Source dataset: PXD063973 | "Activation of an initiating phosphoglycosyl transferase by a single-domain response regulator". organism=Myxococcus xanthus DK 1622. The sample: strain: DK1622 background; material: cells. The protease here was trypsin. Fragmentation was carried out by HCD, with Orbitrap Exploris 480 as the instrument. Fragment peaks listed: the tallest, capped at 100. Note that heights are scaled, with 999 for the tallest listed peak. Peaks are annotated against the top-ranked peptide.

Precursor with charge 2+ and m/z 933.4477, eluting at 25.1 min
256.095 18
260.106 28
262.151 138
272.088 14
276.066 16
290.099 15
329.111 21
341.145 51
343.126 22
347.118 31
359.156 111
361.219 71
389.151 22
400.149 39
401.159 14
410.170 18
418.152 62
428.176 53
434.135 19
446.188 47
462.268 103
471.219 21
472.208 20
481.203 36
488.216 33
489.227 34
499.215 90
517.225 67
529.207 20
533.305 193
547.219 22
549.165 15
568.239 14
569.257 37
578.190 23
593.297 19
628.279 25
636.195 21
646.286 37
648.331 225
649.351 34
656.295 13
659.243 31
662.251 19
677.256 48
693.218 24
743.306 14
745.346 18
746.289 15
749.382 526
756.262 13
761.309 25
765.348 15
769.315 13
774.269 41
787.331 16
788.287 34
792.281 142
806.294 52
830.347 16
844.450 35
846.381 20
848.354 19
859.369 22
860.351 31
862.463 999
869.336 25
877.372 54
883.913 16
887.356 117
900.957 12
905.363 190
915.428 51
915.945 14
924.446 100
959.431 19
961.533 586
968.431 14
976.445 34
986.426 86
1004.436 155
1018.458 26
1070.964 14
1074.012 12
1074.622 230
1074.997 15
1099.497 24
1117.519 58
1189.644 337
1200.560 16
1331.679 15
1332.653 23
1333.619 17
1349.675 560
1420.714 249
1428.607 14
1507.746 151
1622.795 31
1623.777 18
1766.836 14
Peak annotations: [(262.151, "y2"), (361.219, "y3"), (462.268, "y4"), (533.305, "y5"), (648.331, "y6"), (749.382, "y7"), (862.463, "y8"), (961.533, "y9"), (1074.622, "y10"), (1189.644, "y11"), (1349.675, "y12"), (1420.714, "y13"), (1507.746, "y14"), (1766.836, "y17"), (883.913, "y17++"), (359.156, "b4"), (446.188, "b5"), (517.225, "b6"), (677.256, "b7"), (792.281, "b8"), (905.363, "b9"), (1004.436, "b10"), (1117.519, "b11"), (844.450, "y8-H2O"), (1332.653, "y12-NH3"), (341.145, "b4-H2O"), (428.176, "b5-H2O"), (499.215, "b6-H2O"), (659.243, "b7-H2O"), (774.269, "b8-H2O"), (887.356, "b9-H2O"), (986.426, "b10-H2O"), (1200.560, "b12-H2O"), (489.227, "a6"), (877.372, "a9"), (976.445, "a10"), (924.446, "p-H2O++"), (272.088, "int. SDS-H2O"), (276.066, "int. C[+57.0215]D"), (290.099, "int. SDS"), (347.118, "int. GSDS"), (389.151, "int. C[+57.0215]DL"), (434.135, "int. DSAC[+57.0215]"), (488.216, "int. C[+57.0215]DLV")]
Sequences that fit:
1) VGSDSAC[+57.0215]DLVLTDATVSR [99%]
PTMs: carbamidomethylation on C7
Calculated mass: 1864.8837 Da
Error: -1.5 ppm
Explained intensity: 83%
Cleavages seen: 14 of 17
Source protein: Sigma-54 dependent transcriptional regulator, Fis family (MXAN_4899, Q1D2R7)
Position in protein: 49-66
Taxon: Myxococcus xanthus
Stretches of unproven order: G2-D4, S17-R18